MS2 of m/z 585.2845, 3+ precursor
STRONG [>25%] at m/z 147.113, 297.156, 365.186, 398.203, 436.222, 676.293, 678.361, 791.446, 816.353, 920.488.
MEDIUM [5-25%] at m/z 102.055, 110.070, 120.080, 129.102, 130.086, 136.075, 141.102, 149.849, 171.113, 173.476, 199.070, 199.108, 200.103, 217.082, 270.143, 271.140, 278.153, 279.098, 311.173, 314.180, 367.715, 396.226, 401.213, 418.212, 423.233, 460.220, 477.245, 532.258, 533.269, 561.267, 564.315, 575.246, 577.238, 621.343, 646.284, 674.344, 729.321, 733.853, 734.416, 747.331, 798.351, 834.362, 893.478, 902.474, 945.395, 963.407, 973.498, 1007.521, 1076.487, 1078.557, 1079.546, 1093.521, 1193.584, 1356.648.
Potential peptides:
* TPAQYDASELK(+114.04)ASMK	high, 95%
Modifications: a diglycine remnant of ubiquitin on K11
Elemental formula: C74H120N20O27S
Error: -2.0 ppm
Share of listed intensity explained: 84%
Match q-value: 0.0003
From protein: Annexin A2 (Anxa2, P07356)
Organism: Mus musculus
Order not shown by the fragments: T1-P2
Peaks accounted for: imm(E) = 102.055, y1-H2O = 129.102, y1-NH3 = 130.086, imm(Y) = 136.075, y1 = 147.113, a2 = 171.113, int(SE-H2O) = 199.070, b2 = 199.108, int(AQ) = 200.103, int(SE) = 217.082, b3 = 270.143, y2 = 278.153, int(YD) = 279.098, int(PAQ) = 297.156, int(K(+114.04)A) = 314.180, y3 = 365.186, y6 2+ = 396.226, b4 = 398.203, int(K(+114.04)AS) = 401.213, y4-H2O = 418.212, y4 = 436.222, int(PAQY) = 460.220, int(K(+114.04)ASM) = 532.258, a5 = 533.269, b5 = 561.267, int(PAQYD) = 575.246, int(PAQYDA) = 646.284, b6 = 676.293, y5 = 678.361, b7-H2O = 729.321, y12-H2O 2+ = 733.853, b7 = 747.331, y6 = 791.446, b8-H2O = 816.353, b8 = 834.362, y7-H2O = 902.474, y7 = 920.488, b9-H2O = 945.395, b9 = 963.407, y8 = 1007.521, b10 = 1076.487, y9 = 1078.557, y10 = 1193.584, y11 = 1356.648

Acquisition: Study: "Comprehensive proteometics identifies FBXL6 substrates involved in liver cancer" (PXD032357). Origin (species): Mus musculus. Experimental condition: material: liver tissue; health: hepatocellular carcinoma. Enzyme: trypsin. Mass spectrometer Orbitrap Fusion, fragmentation HCD.